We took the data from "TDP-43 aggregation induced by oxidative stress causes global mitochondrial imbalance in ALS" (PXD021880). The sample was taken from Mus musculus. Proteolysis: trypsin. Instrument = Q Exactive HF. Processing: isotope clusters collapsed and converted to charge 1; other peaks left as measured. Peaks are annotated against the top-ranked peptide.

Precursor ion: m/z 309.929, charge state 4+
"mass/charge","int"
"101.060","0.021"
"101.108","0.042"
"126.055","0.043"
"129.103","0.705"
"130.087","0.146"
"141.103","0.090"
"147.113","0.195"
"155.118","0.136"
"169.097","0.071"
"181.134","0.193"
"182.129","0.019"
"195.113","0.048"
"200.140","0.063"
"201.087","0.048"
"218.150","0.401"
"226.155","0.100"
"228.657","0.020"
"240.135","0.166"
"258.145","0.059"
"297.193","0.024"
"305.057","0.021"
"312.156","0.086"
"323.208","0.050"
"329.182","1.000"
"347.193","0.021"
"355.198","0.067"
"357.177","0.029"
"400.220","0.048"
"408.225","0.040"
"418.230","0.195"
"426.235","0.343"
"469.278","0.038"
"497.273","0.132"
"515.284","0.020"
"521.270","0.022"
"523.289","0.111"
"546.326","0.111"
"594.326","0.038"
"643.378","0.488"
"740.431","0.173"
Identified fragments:
ion	m/z
a1	101.108
y1-H2O	129.103
y1-NH3	130.087
internal AP-CO	141.103
y1	147.113
internal AP	169.097
internal PP	195.113
y2-H2O	200.140
internal EA	201.087
y2	218.150
internal PK	226.155
b2-H2O	240.135
b2	258.145
internal PKA	297.193
b3-NH3	312.156
internal PPK	323.208
b3	329.182
y3	347.193
y4-H2O	400.220
b4-H2O	408.225
y4	418.230
b4	426.235
a5	469.278
b5	497.273
internal PPKAE	523.289
y5	546.326
b6	594.326
y6	643.378
y7	740.431
Putative peptide: KEAPAPPKAEAK [firm, 99%]
PTMs: none
Chemical formula: C55H93N15O17
Calculated monoisotopic mass: 1235.6874 Da
Matched intensity: 89%
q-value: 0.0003
Residues whose order the peaks leave open: K1-E2